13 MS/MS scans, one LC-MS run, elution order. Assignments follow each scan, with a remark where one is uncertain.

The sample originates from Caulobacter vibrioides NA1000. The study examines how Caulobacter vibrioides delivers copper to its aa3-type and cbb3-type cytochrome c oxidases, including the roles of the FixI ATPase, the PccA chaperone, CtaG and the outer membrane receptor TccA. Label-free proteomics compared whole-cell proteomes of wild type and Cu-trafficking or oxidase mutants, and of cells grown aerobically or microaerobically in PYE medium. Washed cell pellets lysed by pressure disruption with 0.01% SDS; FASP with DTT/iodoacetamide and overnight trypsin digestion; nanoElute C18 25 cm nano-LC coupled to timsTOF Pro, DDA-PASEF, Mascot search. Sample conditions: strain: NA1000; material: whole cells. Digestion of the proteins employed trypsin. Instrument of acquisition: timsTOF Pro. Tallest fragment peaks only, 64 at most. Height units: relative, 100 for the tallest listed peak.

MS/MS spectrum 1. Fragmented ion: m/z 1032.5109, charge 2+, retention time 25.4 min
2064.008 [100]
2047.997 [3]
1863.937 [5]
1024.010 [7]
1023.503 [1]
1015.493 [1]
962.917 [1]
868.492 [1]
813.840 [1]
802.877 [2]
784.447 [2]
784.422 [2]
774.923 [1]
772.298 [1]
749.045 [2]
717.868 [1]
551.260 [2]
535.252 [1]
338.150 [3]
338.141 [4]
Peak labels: {"y7": 784.422, "y18": 1863.937, "b3 +EAH": 338.150, "b6 +AAA": 551.260, "p-H2O++": 1023.503, "p-NH3++": 1024.010, "p": 2064.008}
Best hit: EAHAAAQTSGDLQPQLAEAR
Posterior probability: 60%
Other contenders: other - 40%
Measured neutral mass: 2063.007 Da

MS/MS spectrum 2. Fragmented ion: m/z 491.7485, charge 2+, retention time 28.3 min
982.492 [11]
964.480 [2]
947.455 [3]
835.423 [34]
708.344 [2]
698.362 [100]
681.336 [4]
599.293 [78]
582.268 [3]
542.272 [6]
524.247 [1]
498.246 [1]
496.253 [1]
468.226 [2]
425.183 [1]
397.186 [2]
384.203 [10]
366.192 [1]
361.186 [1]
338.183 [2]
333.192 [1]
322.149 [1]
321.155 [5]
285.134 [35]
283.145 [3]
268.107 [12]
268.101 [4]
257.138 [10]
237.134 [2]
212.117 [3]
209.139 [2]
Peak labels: {"y2 +YR": 338.183, "y4 +GF": 542.272, "y5 +G": 599.293, "y6 +V": 698.362, "y7 +H": 835.423, "b2 +FH": 285.134, "b3 +V": 384.203, "b5 +GG": 498.246, "y2-NH3": 321.155, "y3-NH3": 468.226, "y5-NH3": 582.268, "y6-NH3": 681.336, "b3-H2O": 366.192, "a2": 257.138, "p": 982.492, "internal HV-CO": 209.139, "internal HV": 237.134, "internal VGGF": 361.186, "internal GGFY": 425.183}
Best hit: FHVGGFYR
Posterior probability: 99%
Other contenders: -
Elemental formula: C48H63N13O10; Monoisotopic mass: 981.4821 Da; Mass error: +0.4 ppm; Bonds covered: 6 of 7; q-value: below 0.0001; Measured neutral mass: 981.482 Da; Order not shown by the fragments: Y7-R8

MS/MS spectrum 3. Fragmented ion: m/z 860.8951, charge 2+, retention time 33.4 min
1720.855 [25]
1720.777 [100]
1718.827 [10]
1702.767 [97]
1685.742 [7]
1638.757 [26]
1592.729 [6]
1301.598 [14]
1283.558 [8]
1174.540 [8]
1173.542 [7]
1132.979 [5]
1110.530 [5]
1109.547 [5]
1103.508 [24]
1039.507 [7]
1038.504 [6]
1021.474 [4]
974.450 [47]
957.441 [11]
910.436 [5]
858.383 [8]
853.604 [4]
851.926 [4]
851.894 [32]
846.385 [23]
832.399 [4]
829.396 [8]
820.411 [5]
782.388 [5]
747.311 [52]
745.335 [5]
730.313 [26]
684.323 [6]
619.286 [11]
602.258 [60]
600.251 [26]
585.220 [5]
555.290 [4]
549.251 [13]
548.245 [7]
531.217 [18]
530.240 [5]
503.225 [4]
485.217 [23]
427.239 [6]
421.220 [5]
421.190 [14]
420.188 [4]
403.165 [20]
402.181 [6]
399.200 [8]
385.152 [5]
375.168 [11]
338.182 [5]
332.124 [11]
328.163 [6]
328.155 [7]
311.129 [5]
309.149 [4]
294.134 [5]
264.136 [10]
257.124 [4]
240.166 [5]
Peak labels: {"y2 +YR": 338.182, "y3 +M[Oxidation]": 485.217, "y4 +D": 600.251, "y5 +F": 747.311, "y6 +V": 846.385, "y9 +AQQ": 1173.542, "y10 +Q": 1301.598, "y13 +YGA": 1592.729, "b4": 420.188, "b5 +Q": 548.245, "b6 +A": 619.286, "b9 +QQV": 974.450, "y3-CH4SO": 421.220, "y6-CH4SO": 782.388, "y8-CH4SO": 1038.504, "y9-CH4SO": 1109.547, "b3-NH3": 332.124, "b4-H2O": 402.181, "b4-NH3": 403.165, "b5-H2O": 530.240, "b5-NH3": 531.217, "b6-NH3": 602.258, "b7-NH3": 730.313, "b8-NH3": 858.383, "b9-NH3": 957.441, "b10-H2O": 1103.508, "a2": 264.136, "p-H2O++": 851.894, "p": 1720.777, "internal QQ": 257.124, "internal QAQ": 328.163, "internal AQAQ": 399.200, "y8-CH4SO M+1": 1039.507, "y9 M+1": 1174.540}
Best hit: QYGAQAQQVFDM[Oxidation]YR
Posterior probability: 99%
Other contenders: -
Elemental formula: C75H109N21O24S; Monoisotopic mass: 1719.7675 Da; Mass error: +4.7 ppm; Bonds covered: 9 of 13; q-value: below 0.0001; Protein's organism: Caulobacter vibrioides; Measured neutral mass: 1719.776 Da; Order not shown by the fragments: Y2-A4, Y13-R14

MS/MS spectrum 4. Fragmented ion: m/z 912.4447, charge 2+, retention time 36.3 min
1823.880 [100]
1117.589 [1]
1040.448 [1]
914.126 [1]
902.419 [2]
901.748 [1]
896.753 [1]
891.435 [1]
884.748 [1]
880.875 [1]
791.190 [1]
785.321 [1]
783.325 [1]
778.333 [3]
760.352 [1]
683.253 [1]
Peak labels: {"b6": 778.333, "b7 +L": 891.435, "p": 1823.880}
Best hit: TFREEDLEDLSNSIR
Posterior probability: 60%
Other contenders: other - 40%
Measured neutral mass: 1822.875 Da

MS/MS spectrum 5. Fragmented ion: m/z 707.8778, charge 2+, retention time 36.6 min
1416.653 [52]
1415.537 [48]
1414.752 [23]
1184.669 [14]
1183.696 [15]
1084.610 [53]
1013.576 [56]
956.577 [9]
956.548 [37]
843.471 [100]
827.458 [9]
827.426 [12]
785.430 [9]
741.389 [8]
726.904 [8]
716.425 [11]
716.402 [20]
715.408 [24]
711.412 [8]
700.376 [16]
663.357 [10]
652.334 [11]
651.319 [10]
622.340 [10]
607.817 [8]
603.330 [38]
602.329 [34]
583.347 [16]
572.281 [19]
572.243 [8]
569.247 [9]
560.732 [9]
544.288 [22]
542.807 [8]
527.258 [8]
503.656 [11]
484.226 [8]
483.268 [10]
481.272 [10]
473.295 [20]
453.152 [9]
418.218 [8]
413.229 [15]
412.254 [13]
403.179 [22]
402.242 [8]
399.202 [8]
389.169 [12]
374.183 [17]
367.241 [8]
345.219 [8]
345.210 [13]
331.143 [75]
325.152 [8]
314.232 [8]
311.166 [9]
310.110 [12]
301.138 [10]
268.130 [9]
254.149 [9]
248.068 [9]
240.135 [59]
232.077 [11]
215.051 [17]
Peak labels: {"y3 +IGR": 345.219, "y4 +G": 402.242, "y6 +EA": 602.329, "y7 +L": 715.408, "y8 +Q": 843.471, "y9 +L": 956.548, "y10 +G": 1013.576, "y11 +A": 1084.610, "y11++": 542.807, "y12 +V": 1183.696, "b2 +AC[Carbamidomethyl]": 232.077, "b3 +V": 331.143, "b6 +AGL": 572.281, "y8-H2O++": 413.229, "y12-H2O++": 583.347, "y13-H2O++": 663.357, "a6": 544.288, "p": 1414.752, "internal GLQL": 412.254}
Best hit: AC[Carbamidomethyl]VAGLQLEAGIGR
Posterior probability: 99%
Other contenders: -
Elemental formula: C59H103N19O19S; Monoisotopic mass: 1413.7398 Da; Mass error: +0.9 ppm; Bonds covered: 9 of 13; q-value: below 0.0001; Protein's organism: Caulobacter vibrioides; Measured neutral mass: 1413.741 Da; Order not shown by the fragments: A1-C2, E9-A10, I12-R14

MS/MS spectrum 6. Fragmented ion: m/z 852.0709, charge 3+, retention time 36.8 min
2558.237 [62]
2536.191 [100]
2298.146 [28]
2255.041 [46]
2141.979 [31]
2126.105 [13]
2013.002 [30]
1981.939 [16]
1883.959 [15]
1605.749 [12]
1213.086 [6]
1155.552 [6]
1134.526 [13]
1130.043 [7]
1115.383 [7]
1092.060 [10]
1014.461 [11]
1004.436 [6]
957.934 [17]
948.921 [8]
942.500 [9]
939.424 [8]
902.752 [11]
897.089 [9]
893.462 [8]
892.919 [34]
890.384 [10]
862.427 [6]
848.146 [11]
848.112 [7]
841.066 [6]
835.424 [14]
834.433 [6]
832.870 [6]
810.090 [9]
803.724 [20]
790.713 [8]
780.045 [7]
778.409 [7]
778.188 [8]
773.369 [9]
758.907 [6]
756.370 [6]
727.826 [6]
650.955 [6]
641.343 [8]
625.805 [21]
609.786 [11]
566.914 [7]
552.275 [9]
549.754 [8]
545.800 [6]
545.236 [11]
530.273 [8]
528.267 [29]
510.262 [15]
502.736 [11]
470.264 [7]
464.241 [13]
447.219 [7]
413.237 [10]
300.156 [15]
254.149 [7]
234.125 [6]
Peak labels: {"y17++": 892.919, "y20 +DLE": 2141.979, "y21 +L": 2255.041, "y23++ +GI": 1213.086, "b3 +EGI": 300.156, "b4 +L": 413.237, "b5 +D": 528.267, "b6 +L": 641.343, "b16++": 862.427, "y18-NH3++": 948.921, "b5-H2O": 510.262}
Best hit: EGILDLEAYNRPGSHADAAFHAAE
Posterior probability: 90%
Other contenders: -
Elemental formula: C111H164N32O38; Monoisotopic mass: 2553.1884 Da; Mass error: +1.0 ppm; Bonds covered: 7 of 23; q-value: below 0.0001; Protein's organism: Caulobacter vibrioides; Measured neutral mass: 2553.191 Da; Order not shown by the fragments: G2-I3, A8-A16, D17-E24

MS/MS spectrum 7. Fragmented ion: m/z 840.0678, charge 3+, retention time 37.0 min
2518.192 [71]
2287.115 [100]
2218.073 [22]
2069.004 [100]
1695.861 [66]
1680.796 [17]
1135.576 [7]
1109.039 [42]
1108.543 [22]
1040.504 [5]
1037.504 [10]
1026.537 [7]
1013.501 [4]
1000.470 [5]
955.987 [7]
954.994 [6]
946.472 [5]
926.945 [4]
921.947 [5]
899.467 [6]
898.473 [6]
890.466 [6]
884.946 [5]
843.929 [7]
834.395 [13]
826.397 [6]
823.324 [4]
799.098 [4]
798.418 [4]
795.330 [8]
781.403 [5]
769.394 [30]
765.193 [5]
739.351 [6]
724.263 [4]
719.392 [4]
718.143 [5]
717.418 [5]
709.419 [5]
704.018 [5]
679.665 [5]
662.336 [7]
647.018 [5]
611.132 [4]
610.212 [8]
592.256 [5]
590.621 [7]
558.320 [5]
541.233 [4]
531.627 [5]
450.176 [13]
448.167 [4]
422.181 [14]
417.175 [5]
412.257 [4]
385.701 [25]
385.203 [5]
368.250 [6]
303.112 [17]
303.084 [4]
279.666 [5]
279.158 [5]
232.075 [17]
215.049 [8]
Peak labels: {"y4++": 279.158, "y6 +PD": 769.394, "y6++": 385.203, "y11++": 662.336, "y15": 1695.861, "y17++ +NV": 954.994, "y18 +C[Carbamidomethyl]": 2069.004, "y19++ +F": 1108.543, "y20 +A": 2287.115, "b2 +AC[Carbamidomethyl]": 232.075, "b3 +A": 303.112, "b4 +F": 450.176, "b5 +C[Carbamidomethyl]": 610.212, "b6 +N": 724.263, "b7 +V": 823.324, "y17-NH3++": 946.472, "a7": 795.330, "p-NH3+++": 834.395, "p": 2518.192, "y19++ M+1": 1109.039}
Best hit: AC[Carbamidomethyl]AFC[Carbamidomethyl]NVTTGLPTQLDPDEPRR
Posterior probability: 90%
Other contenders: -
Elemental formula: C105H168N32O36S2; Monoisotopic mass: 2517.1740 Da; Mass error: +3.0 ppm; Bonds covered: 9 of 21; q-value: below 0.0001; Protein's organism: Caulobacter vibrioides; Measured neutral mass: 2517.182 Da; Order not shown by the fragments: A1-C2, T8-L11, P12-D16, P17-D18, E19-R22

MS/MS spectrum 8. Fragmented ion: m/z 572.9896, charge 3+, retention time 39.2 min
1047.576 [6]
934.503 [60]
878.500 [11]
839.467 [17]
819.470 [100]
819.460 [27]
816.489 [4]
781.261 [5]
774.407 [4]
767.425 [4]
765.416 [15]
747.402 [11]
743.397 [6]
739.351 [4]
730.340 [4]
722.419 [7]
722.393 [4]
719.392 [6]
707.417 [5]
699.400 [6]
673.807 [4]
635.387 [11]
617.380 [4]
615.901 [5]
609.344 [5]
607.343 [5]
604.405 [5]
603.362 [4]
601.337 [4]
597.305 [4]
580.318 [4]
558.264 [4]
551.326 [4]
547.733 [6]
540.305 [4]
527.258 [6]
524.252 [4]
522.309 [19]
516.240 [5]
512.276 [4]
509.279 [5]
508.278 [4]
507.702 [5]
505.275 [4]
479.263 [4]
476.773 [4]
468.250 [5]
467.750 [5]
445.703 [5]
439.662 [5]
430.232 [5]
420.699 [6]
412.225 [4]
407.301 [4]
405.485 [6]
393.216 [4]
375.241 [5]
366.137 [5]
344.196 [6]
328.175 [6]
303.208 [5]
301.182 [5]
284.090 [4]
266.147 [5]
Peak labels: {"y3 +PGK": 301.182, "y4 +E": 430.232, "y8": 839.467, "y9++ +I": 476.773, "b6": 607.343, "b8 +AS": 765.416, "b9 +I": 878.500, "y4-H2O": 412.225, "b8-H2O": 747.402}
Best hit: VPPEALASIPQIAEPGK
Posterior probability: 90%
Other contenders: -
Elemental formula: C78H129N19O24; Monoisotopic mass: 1715.9458 Da; Mass error: +0.7 ppm; Bonds covered: 5 of 16; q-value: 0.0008; Protein's organism: Caulobacter vibrioides; Measured neutral mass: 1715.947 Da; Order not shown by the fragments: V1-L6, A7-S8, P10-A13, P15-K17

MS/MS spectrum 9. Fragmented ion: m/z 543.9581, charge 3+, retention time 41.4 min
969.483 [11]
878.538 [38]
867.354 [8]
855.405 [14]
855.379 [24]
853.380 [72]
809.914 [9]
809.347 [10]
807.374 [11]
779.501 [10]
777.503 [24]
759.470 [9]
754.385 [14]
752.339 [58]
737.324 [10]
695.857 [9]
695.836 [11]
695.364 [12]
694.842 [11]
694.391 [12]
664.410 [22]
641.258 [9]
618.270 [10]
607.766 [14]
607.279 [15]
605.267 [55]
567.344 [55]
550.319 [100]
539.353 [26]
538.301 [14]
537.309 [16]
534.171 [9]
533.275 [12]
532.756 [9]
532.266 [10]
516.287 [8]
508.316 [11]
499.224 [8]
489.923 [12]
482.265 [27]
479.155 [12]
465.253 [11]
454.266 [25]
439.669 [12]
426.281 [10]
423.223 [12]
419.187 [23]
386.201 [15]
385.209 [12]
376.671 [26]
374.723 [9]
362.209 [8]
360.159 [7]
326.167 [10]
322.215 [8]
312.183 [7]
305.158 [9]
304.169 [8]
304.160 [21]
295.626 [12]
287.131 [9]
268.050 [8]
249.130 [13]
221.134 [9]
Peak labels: {"y2 +ER": 304.160, "y3 +D": 419.187, "y4 +W": 605.267, "y5 +F": 752.339, "y5++": 376.671, "y6 +T": 853.380, "y8++ +PI": 532.266, "y11++ +PDL": 694.842, "b4": 454.266, "b5 +L": 567.344, "b6 +P": 664.410, "b8 +IT": 878.538, "y2-NH3": 287.131, "b3-NH3": 322.215, "b5-NH3": 550.319, "b7-H2O": 759.470, "a5": 539.353, "internal ITF": 362.209, "internal PDLP": 423.223}
Best hit: LKPDLPITFWDER
Posterior probability: 99%
Other contenders: -
Elemental formula: C77H116N18O21; Monoisotopic mass: 1628.8562 Da; Mass error: -2.3 ppm; Bonds covered: 9 of 12; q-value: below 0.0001; Protein's organism: Caulobacter vibrioides; Measured neutral mass: 1628.852 Da; Order not shown by the fragments: L1-K2, P3-D4, E12-R13

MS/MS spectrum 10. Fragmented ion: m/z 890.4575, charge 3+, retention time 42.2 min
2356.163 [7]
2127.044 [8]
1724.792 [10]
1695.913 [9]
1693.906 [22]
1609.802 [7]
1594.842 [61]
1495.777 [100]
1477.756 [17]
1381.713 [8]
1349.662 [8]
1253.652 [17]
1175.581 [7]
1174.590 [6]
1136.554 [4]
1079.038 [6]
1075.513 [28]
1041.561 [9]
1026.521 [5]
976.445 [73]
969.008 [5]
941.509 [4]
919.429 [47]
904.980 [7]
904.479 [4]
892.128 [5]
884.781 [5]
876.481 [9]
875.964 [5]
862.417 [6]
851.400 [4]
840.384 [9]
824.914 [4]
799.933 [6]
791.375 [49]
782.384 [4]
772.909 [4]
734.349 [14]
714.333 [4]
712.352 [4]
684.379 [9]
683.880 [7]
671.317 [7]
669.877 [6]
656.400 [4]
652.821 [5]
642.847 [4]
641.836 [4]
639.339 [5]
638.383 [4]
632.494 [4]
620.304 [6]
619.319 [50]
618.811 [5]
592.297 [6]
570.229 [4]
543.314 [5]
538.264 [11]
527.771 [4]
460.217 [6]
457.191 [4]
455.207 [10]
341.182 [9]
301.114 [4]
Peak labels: {"y5": 619.319, "y6 +D": 734.349, "y7 +G": 791.375, "y8 +A": 862.417, "y9 +G": 919.429, "y9++": 460.217, "y10 +G": 976.445, "y11 +V": 1075.513, "y11++": 538.264, "y12 +V": 1174.590, "y20": 2127.044, "y23 +SAA": 2356.163, "b6": 543.314, "b7 +L": 656.400, "b10 +NRD": 1041.561, "b12 +PD": 1253.652, "b13++ +I": 683.880, "b14 +E": 1495.777, "b15 +V": 1594.842, "b16 +V": 1693.906, "b17++ +G": 875.964, "b18++ +G": 904.479, "b7-H2O": 638.383, "b12-NH3++": 618.811, "b14-H2O": 1477.756, "p-NH3+++": 884.781, "internal GAGD": 301.114, "b13++ M+1": 684.379, "b18++ M+1": 904.980}
Best hit: SLISAALNRDPDIEVVGGAGDPFEAR
Posterior probability: 99%
Other contenders: -
Elemental formula: C115H185N33O40; Monoisotopic mass: 2668.3457 Da; Mass error: +1.9 ppm; Bonds covered: 14 of 25; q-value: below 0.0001; Protein's organism: Caulobacter vibrioides; Measured neutral mass: 2668.351 Da; Order not shown by the fragments: S1-I3, S4-A6, N8-D10, P11-D12, P22-R26

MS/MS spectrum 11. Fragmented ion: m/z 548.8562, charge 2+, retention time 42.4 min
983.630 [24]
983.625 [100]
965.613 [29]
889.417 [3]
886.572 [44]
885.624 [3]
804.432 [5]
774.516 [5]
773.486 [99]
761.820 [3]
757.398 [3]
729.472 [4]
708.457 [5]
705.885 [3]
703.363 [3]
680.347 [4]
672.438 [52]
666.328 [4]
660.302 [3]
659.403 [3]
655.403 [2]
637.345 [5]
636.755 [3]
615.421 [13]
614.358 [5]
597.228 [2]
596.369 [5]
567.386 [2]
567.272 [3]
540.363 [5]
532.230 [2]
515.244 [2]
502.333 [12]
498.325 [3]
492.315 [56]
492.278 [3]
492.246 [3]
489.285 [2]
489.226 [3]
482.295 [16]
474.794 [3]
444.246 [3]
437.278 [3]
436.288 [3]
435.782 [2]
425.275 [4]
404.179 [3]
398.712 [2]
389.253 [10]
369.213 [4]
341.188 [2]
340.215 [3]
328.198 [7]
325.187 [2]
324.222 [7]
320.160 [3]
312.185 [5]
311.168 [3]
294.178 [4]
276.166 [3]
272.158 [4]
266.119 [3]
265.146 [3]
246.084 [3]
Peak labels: {"y2 +TR": 276.166, "y3 +L": 389.253, "y4 +I": 502.333, "y5 +L": 615.421, "y6 +G": 672.438, "y7 +T": 773.486, "y8 +L": 886.572, "y9 +P": 983.625, "y9++": 492.315, "b4": 425.275, "b5 +G": 482.295, "b7 +LI": 708.457, "y9-H2O": 965.613, "internal LTG": 272.158, "internal PLTG": 369.213}
Best hit: LPLTGLILTR
Posterior probability: 99%
Other contenders: -
Elemental formula: C51H93N13O13; Monoisotopic mass: 1095.7016 Da; Mass error: -3.4 ppm; Bonds covered: 8 of 9; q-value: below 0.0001; Protein's organism: Caulobacter vibrioides; Measured neutral mass: 1095.698 Da; Order not shown by the fragments: T9-R10

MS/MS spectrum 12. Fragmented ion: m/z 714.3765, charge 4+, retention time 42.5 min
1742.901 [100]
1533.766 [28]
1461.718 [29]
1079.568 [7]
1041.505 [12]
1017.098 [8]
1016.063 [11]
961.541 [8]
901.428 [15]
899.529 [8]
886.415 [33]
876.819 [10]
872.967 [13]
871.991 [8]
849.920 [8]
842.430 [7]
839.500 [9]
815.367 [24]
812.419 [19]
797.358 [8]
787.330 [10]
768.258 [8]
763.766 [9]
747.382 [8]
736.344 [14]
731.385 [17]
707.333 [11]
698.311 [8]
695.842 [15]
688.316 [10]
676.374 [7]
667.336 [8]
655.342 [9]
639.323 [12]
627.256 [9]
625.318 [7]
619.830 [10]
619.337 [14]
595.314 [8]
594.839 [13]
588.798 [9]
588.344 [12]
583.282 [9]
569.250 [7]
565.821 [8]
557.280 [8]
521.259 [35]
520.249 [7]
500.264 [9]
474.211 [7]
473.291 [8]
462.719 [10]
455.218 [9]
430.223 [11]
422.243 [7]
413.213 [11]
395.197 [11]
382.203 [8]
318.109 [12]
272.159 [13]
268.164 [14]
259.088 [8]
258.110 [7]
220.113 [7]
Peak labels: {"y7": 812.419, "y12++": 667.336, "y13++ +G": 695.842, "y14 +A": 1461.718, "y17 +PLA": 1742.901, "y18+++ +L": 619.337, "b3 +AVT": 272.159, "b8": 815.367, "b9 +A": 886.415, "b6-H2O": 569.250, "b8-H2O": 797.358}
Best hit: AVTGEELDAILPLAAGGPVHMHVAEQTK
Posterior probability: 90%
Other contenders: -
Elemental formula: C125H204N34O40S; Monoisotopic mass: 2853.4695 Da; Mass error: +2.6 ppm; Bonds covered: 9 of 27; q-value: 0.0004; Protein's organism: Caulobacter vibrioides; Measured neutral mass: 2853.477 Da; Order not shown by the fragments: A1-T3, G4-D8, P12-A14, G17-M21, H22-K28

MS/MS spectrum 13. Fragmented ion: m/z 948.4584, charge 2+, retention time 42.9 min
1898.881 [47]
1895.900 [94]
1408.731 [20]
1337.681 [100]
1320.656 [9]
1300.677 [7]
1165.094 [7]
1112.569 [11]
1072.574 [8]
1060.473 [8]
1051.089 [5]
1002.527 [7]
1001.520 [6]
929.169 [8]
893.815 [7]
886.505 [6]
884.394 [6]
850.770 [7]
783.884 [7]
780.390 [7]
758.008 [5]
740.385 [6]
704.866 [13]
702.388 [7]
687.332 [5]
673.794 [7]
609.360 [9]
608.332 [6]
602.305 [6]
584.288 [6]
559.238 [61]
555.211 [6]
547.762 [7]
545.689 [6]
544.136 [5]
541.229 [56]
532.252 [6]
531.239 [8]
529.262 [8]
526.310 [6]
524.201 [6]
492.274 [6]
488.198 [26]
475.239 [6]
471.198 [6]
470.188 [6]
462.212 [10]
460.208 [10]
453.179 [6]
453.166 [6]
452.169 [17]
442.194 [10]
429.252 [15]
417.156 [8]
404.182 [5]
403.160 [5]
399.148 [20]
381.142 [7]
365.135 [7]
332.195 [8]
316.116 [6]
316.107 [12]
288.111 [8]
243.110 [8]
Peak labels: {"y3 +QGK": 332.195, "y5 +YL": 608.332, "y8++ +FID": 492.274, "y9 +E": 1112.569, "y11 +PQ": 1337.681, "y12 +A": 1408.731, "y12++": 704.866, "y13++ +A": 740.385, "b3 +EGE": 316.116, "b4 +T": 417.156, "b5 +A": 488.198, "b6 +A": 559.238, "b10": 1060.473, "y11-NH3": 1320.656, "b4-H2O": 399.148, "b5-H2O": 470.188, "b6-H2O": 541.229, "a5": 460.208}
Best hit: EGETAAPQEFIDYLQGK
Posterior probability: 99%
Other contenders: -
Elemental formula: C84H126N20O30; Monoisotopic mass: 1894.8949 Da; Mass error: +3.9 ppm; Bonds covered: 9 of 16; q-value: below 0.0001; Protein's organism: Caulobacter vibrioides; Measured neutral mass: 1894.902 Da; Order not shown by the fragments: E1-E3, P7-Q8, I11-D12, Y13-L14, Q15-K17